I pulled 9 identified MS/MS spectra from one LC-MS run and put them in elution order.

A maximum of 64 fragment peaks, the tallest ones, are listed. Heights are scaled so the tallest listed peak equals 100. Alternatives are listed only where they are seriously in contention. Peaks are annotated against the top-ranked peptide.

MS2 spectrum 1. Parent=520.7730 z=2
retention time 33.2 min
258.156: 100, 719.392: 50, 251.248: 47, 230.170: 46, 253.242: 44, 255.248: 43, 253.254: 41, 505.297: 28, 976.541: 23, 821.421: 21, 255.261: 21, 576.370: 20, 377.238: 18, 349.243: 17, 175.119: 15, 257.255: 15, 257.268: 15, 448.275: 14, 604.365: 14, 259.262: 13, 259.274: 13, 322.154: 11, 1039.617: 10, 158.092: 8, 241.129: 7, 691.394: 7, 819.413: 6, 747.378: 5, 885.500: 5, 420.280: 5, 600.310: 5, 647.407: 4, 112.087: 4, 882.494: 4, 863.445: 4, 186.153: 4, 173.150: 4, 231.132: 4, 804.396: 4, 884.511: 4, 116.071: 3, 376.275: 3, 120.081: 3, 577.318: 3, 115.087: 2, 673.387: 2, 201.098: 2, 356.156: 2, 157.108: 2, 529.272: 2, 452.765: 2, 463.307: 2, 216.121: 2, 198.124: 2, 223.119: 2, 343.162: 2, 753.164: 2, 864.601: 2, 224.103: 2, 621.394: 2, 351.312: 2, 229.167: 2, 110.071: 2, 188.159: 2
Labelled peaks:
- y1 +R, 175.119
- y2 +M(+15.99), 322.154
- b1 +(+229.16)-F, 377.238
- b2 +A, 448.275
- b3 +G, 505.297
- b4 +V, 604.365
- b5 +D, 719.392
- y1-H2O, 157.108
- y1-NH3, 158.092
- y2-CH4SO, 258.156
- y5-CH4SO, 529.272
- y6-CH4SO, 600.310
- a1, 349.243
- a2, 420.280
- a4, 576.370
- a5, 691.394
- int. AGVD, 343.162
- immonium R-NH3, 112.087
- immonium F, 120.081
- intact tag, 230.170
Best hit: (+229.16)-FAGVDM(+15.99)R (secure)
Calculated mass: 1039.5324 Da | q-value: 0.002 | Stretches of unproven order: none

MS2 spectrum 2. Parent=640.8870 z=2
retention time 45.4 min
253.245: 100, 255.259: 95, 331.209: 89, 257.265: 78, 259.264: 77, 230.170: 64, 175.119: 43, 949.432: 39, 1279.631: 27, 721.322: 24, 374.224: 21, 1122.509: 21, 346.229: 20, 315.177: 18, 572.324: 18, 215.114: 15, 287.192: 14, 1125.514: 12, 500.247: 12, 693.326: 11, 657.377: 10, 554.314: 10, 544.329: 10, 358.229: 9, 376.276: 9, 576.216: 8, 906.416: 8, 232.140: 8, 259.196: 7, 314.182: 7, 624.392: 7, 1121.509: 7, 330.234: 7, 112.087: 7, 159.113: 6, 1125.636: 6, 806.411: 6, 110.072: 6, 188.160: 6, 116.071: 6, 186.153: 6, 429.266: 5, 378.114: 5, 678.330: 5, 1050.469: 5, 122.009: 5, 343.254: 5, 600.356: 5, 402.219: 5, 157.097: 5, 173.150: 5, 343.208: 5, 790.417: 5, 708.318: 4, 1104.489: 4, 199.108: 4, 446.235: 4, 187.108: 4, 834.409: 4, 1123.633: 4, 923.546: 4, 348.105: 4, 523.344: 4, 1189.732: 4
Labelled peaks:
- y1 +K(+229.16), 376.276
- y2 +F, 523.344
- y3 +T, 624.392
- y6 +ALD, 923.546
- b1 +(+229.16)-Q, 358.229
- b2 +A, 429.266
- b4 +LD, 657.377
- a1, 330.234
- intact tag, 230.170
Best hit: (+229.16)-QALDTFK(+229.16) (probable)
Calculated mass: 1279.7542 Da | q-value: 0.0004 | Stretches of unproven order: L3-D4

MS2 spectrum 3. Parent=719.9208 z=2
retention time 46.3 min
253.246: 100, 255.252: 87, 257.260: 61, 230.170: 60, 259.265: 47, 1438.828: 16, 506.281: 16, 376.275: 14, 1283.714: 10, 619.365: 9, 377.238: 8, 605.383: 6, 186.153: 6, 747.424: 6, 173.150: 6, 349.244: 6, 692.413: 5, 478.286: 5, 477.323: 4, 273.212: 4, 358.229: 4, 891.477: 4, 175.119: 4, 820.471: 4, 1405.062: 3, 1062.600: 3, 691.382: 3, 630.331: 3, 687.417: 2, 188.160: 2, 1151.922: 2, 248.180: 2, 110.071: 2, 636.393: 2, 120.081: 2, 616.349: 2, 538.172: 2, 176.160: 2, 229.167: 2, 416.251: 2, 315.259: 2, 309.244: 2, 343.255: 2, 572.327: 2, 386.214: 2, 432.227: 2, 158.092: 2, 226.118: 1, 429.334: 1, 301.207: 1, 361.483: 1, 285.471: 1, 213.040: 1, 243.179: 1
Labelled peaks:
- y1 +K(+229.16), 376.275
- y2 +T, 477.323
- y4 +GA, 605.383
- y5 +S, 692.413
- y6 +Q, 820.471
- y8 +EL, 1062.600
- b1 +(+229.16)-F, 377.238
- b2 +E, 506.281
- b3 +L, 619.365
- b4 +Q, 747.424
- b6 +SG, 891.477
- a1, 349.244
- a2, 478.286
- parent, 1438.828
- immonium F, 120.081
- intact tag, 230.170
Best hit: (+229.16)-FELQSGATK(+229.16) (secure)
Calculated mass: 1437.8233 Da | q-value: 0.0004 | Stretches of unproven order: none

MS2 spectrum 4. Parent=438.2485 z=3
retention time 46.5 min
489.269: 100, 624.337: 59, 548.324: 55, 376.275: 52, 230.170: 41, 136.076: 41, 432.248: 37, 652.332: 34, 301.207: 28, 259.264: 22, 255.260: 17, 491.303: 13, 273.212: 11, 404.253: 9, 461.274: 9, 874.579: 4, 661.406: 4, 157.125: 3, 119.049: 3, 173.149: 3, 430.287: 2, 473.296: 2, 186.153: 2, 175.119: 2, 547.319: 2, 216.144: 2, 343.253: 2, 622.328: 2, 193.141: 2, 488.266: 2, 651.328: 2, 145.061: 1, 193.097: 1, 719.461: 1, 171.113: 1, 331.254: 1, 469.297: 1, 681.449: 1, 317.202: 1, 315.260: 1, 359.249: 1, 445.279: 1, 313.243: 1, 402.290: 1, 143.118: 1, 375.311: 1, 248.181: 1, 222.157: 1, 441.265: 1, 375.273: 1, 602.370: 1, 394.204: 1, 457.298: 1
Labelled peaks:
- y1 +K(+229.16), 376.275
- y2 +D, 491.303
- y3 +G, 548.324
- y4 +L, 661.406
- b1 +(+229.16)-A, 301.207
- b2 +M, 432.248
- b3 +G, 489.269
- b4 +Y, 652.332
- y1-NH3, 359.249
- y2-H2O, 473.296
- a1, 273.212
- a2, 404.253
- a3, 461.274
- a4, 624.337
- int. LG-CO, 143.118
- int. LG, 171.113
- immonium Y, 136.076
- intact tag, 230.170
Best hit: (+229.16)-AMGYLGDK(+229.16) (secure)
Calculated mass: 1311.7263 Da | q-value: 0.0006 | Stretches of unproven order: none

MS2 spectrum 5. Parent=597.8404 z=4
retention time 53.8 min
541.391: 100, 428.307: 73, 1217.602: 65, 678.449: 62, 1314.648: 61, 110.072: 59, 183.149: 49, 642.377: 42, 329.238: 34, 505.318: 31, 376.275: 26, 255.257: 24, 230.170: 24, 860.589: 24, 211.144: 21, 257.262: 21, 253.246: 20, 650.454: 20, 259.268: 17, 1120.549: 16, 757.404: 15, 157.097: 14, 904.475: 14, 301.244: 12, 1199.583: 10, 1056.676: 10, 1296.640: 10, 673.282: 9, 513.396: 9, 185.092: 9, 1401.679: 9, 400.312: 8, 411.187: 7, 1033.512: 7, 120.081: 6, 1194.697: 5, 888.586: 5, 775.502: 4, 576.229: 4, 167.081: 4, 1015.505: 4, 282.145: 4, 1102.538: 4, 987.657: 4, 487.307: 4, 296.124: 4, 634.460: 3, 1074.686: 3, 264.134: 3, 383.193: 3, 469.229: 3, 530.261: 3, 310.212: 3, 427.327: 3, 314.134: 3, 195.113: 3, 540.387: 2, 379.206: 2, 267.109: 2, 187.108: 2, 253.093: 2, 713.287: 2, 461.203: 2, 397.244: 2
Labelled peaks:
- y1 +K(+229.16), 376.275
- y2 +E, 505.318
- y3 +H, 642.377
- y4 +D, 757.404
- y4^2, 379.206
- y5 +F, 904.475
- y6 +E, 1033.512
- y7 +S, 1120.549
- y8 +P, 1217.602
- y9 +P, 1314.648
- y10 +S, 1401.679
- b1 +(+229.16)-V, 329.238
- b2 +V, 428.307
- b3 +L, 541.391
- b4 +H, 678.449
- b5 +P, 775.502
- b6 +I, 888.586
- b7 +V, 987.657
- b8 +S, 1074.686
- y2-H2O, 487.307
- y6-H2O, 1015.505
- y7-H2O, 1102.538
- y8-H2O, 1199.583
- y9-H2O, 1296.640
- b8-H2O, 1056.676
- a1, 301.244
- a2, 400.312
- a3, 513.396
- a4, 650.454
- a6, 860.589
- int. SP-CO, 157.097
- int. SP-H2O, 167.081
- int. PI-CO, 183.149
- int. SP, 185.092
- int. VS, 187.108
- int. PP, 195.113
- int. PI, 211.144
- int. DH, 253.093
- int. SPP-H2O, 264.134
- int. HE, 267.109
- int. SPP, 282.145
- int. PSE-H2O, 296.124
- int. PIV, 310.212
- int. PSE, 314.134
- int. PIVS, 397.244
- int. PPSE, 411.187
- int. PSEF, 461.203
- int. PSEFD, 576.229
- int. PPSEFD, 673.282
- int. PSEFDH, 713.287
- immonium H, 110.072
- immonium F, 120.081
- intact tag, 230.170
Best hit: (+229.16)-VVLHPIVSPPSEFDHEK(+229.16) (secure)
Calculated mass: 2387.3255 Da | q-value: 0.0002 | Stretches of unproven order: none

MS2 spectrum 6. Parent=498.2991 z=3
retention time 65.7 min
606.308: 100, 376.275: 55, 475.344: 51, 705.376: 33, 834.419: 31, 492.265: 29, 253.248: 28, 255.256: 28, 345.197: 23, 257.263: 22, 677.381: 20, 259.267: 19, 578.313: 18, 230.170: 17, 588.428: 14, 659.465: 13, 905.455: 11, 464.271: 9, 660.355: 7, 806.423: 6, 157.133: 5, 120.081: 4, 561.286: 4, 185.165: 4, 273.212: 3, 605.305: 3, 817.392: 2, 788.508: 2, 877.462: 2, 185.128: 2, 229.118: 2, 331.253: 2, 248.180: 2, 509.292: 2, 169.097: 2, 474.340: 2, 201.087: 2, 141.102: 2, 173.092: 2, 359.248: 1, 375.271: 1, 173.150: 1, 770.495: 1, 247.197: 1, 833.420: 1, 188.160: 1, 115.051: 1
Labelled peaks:
- y1 +K(+229.16), 376.275
- y2 +V, 475.344
- y3 +L, 588.428
- y4 +A, 659.465
- y5 +E, 788.508
- b1 +(+229.16)-D, 345.197
- b2 +F, 492.265
- b3 +N, 606.308
- b4 +V, 705.376
- b5 +E, 834.419
- b6 +A, 905.455
- y1-NH3, 359.248
- y5-H2O, 770.495
- b5-NH3, 817.392
- a2, 464.271
- a3, 578.313
- a4, 677.381
- a5, 806.423
- a6, 877.462
- int. AL-CO, 157.133
- int. EA-CO, 173.092
- int. AL, 185.128
- int. EA, 201.087
- int. VE, 229.118
- immonium F, 120.081
- intact tag, 230.170
Best hit: (+229.16)-DFNVEALVK(+229.16) (secure)
Calculated mass: 1491.8703 Da | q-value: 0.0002 | Stretches of unproven order: none

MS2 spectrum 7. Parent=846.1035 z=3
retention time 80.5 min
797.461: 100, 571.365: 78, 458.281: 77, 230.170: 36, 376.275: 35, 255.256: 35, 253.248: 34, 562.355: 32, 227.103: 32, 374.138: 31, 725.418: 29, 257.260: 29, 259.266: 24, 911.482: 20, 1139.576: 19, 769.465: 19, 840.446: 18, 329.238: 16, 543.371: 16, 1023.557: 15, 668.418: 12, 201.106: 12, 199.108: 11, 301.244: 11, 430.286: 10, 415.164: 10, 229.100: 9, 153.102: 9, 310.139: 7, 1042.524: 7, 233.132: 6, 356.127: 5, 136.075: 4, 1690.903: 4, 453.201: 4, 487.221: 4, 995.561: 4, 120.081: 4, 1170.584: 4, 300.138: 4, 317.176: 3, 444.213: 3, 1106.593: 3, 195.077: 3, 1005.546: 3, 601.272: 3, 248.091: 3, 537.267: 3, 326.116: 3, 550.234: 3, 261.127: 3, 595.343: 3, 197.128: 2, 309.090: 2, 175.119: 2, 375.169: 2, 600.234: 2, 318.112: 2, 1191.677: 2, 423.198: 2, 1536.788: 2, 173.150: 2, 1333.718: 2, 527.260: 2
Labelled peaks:
- y1 +K(+229.16), 376.275
- y2 +W, 562.355
- y3 +Y, 725.418
- y4 +D, 840.446
- y5 +A, 911.482
- y6 +M, 1042.524
- y7 +P, 1139.576
- b1 +(+229.16)-V, 329.238
- b2 +E, 458.281
- b3 +I, 571.365
- b4 +P, 668.418
- b5 +E, 797.461
- b7 +PE, 1023.557
- b8 +M(+15.99), 1170.584
- b7-H2O, 1005.546
- b8-CH4SO, 1106.593
- b10-CH4SO, 1333.718
- a1, 301.244
- a2, 430.286
- a3, 543.371
- a5, 769.465
- a7, 995.561
- int. PE-CO, 199.108
- int. PM-CO, 201.106
- int. PE, 227.103
- int. PM, 229.100
- int. M(+15.99)I-CO, 233.132
- int. M(+15.99)I, 261.127
- int. PMA, 300.138
- int. MAD, 318.112
- int. PEM(+15.99)-H2O, 356.127
- int. PEM(+15.99), 374.138
- int. M(+15.99)IN, 375.169
- int. PMAD, 415.164
- int. PEPE, 453.201
- int. PEM(+15.99)I, 487.221
- int. PEPEM(+15.99), 600.234
- immonium Y, 136.075
- intact tag, 230.170
Best hit: (+229.16)-VEIPEPEM(+15.99)INPMADYWK(+229.16) (secure)
Calculated mass: 2535.2795 Da | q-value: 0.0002 | Stretches of unproven order: P6-E7, I9-N10

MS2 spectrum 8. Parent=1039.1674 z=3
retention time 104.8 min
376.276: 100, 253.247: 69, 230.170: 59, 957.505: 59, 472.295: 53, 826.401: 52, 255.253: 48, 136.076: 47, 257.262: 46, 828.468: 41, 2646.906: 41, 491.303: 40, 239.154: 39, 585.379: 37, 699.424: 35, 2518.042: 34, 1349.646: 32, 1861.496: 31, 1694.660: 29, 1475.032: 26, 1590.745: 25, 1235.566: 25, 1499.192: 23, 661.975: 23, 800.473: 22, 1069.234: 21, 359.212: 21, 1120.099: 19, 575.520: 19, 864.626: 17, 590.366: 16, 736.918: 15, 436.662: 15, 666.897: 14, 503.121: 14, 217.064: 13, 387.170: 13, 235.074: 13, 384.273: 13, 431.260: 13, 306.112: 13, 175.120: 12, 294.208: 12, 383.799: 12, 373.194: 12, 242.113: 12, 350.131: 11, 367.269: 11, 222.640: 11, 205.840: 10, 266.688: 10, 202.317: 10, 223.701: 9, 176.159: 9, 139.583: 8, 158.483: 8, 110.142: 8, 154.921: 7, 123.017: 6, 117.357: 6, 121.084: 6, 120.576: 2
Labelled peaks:
- y1 +K[+229.1629], 376.276
- y2 +D, 491.303
- y3 +V, 590.366
- y5 +C[+45.9877]S, 826.401
- y8 +DFF, 1235.566
- b1 +[+229.1629]-E, 359.212
- b2 +I, 472.295
- b3 +I, 585.379
- b4 +N, 699.424
- b5 +E, 828.468
- b6 +E, 957.505
- b10, 1349.646
- a5, 800.473
- int. M[+15.9949]SA, 306.112
- immonium Y, 136.076
- intact tag, 230.170
Best hit: [+229.1629]-EIINEEYGDGIM[+15.9949]SAIDFFC[+45.9877]SVDK[+229.1629] (probable)

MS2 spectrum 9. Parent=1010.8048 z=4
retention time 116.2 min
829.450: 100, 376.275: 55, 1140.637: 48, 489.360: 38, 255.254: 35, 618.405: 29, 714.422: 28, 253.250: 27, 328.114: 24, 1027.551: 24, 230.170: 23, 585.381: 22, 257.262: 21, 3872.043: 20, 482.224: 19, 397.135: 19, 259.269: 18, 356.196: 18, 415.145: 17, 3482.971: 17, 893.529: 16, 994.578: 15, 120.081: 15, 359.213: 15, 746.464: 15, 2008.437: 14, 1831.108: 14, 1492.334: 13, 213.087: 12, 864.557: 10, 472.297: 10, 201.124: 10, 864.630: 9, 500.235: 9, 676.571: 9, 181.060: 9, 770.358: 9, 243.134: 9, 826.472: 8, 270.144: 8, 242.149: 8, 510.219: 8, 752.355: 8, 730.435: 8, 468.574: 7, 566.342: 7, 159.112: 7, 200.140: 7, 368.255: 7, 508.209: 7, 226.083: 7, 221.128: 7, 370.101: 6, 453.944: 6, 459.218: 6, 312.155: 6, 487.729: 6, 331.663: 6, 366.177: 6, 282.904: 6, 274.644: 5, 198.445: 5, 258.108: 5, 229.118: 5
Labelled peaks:
- y1 +K(+229.16), 376.275
- y2 +L, 489.360
- y3 +E, 618.405
- y4 +Q, 746.464
- y5 +F, 893.529
- y6 +T, 994.578
- b1 +(+229.16)-E, 359.213
- b2 +L, 472.297
- b3 +L, 585.381
- b4 +E, 714.422
- b5 +D, 829.450
- b7 +PT, 1027.551
- b8 +L, 1140.637
- int. SL, 201.124
- int. DP, 213.087
- int. DI, 229.118
- int. LQ, 242.149
- int. LE, 243.134
- int. QE, 258.108
- int. PDD, 328.114
- int. LQN, 356.196
- int. PDDS, 415.145
- immonium F, 120.081
- intact tag, 230.170
Best hit: (+229.16)-ELLEDPTLPDDSLLELLQNLVDIDITFQELK(+229.16) (probable)
Calculated mass: 4039.1910 Da | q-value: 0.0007 | Stretches of unproven order: P6-T7, P9-I25

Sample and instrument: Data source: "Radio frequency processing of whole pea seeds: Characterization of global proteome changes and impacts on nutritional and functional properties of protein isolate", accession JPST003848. Taxonomy: Lathyrus oleraceus subsp. oleraceus. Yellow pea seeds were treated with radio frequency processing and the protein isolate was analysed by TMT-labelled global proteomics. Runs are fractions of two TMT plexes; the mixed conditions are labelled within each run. The digesting enzyme was trypsin. Recorded on Q Exactive.